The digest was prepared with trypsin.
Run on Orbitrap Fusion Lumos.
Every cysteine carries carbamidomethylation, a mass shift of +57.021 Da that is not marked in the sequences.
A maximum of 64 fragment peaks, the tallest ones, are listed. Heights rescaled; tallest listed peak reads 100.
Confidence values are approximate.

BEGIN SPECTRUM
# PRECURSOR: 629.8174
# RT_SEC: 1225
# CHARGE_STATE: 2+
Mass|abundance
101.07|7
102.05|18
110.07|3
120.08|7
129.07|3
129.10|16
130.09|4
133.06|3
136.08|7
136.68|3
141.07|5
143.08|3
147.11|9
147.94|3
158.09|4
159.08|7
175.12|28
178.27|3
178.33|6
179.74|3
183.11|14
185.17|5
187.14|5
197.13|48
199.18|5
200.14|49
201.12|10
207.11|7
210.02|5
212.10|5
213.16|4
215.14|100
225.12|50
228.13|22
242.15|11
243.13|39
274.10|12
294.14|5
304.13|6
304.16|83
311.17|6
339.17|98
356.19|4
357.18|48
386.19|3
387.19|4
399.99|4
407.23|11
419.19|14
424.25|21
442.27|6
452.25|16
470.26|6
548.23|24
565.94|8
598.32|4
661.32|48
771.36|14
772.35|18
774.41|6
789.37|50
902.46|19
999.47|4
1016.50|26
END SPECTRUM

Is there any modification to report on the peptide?
No modification to report.

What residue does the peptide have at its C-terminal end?
Arginine, R.

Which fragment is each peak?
{"y1": 175.12, "y2": 304.16, "y3": 419.19, "y4": 548.23, "y5": 661.32, "y6": 789.37, "y7": 902.46, "y8": 1016.50, "b2": 243.13, "b3": 357.18, "b4": 470.26, "b5": 598.32, "y1-NH3": 158.09, "y6-H2O": 771.36, "y6-NH3": 772.35, "y8-NH3": 999.47, "b2-H2O": 225.12, "b3-H2O": 339.17, "b4-H2O": 452.25, "a1": 102.05, "a2": 215.14, "a4": 442.27, "LN-CO internal": 200.14, "LN internal": 228.13, "IQ internal": 242.15, "NIQ internal": 356.19, "imm Q": 101.07}

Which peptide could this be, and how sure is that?
ELNIQLEDER, probability 99%

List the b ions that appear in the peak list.
b2, b3, b4 and b5.

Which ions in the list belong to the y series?
y1, y2, y3, y4, y5, y6, y7 and y8.